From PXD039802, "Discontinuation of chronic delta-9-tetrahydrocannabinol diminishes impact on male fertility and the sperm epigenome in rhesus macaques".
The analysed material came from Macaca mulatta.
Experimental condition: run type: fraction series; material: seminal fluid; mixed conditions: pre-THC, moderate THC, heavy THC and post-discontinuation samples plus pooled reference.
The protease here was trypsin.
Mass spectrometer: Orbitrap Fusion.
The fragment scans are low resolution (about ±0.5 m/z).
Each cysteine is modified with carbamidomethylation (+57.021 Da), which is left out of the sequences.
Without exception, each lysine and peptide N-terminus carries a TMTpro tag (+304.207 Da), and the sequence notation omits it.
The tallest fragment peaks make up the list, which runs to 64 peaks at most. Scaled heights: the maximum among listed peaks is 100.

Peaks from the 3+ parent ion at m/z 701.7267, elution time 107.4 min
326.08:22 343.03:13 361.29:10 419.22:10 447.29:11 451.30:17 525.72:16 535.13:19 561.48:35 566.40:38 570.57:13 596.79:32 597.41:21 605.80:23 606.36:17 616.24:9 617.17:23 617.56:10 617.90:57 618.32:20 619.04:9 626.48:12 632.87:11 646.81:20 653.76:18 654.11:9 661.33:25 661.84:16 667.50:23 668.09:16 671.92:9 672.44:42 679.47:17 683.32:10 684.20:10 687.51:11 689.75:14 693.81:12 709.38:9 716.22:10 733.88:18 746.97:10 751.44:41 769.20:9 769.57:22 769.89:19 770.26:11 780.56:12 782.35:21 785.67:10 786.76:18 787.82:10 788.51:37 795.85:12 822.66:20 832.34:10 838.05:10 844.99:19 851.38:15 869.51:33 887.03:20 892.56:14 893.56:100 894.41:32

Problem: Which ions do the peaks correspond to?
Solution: 451.30 = y1; 566.40 = y2; 667.50 = y3; 869.51 = y5; 605.80 = y8²⁺; 709.38 = b4; 893.56 = b6; 561.48 = b8²⁺; 617.90 = b9²⁺; 769.57 = b12²⁺; 894.41 = b6 isotope

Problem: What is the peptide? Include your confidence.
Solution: SIFGLAPMLSDTDK
Confidence: firm
Runners-up: none in contention

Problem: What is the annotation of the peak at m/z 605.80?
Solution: That's y8²⁺ at m/z 605.80, in other words the last 8 residues (PMLSDTDK), charge 2+.

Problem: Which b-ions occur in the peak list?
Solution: b4, b6, b8, b9 and b12.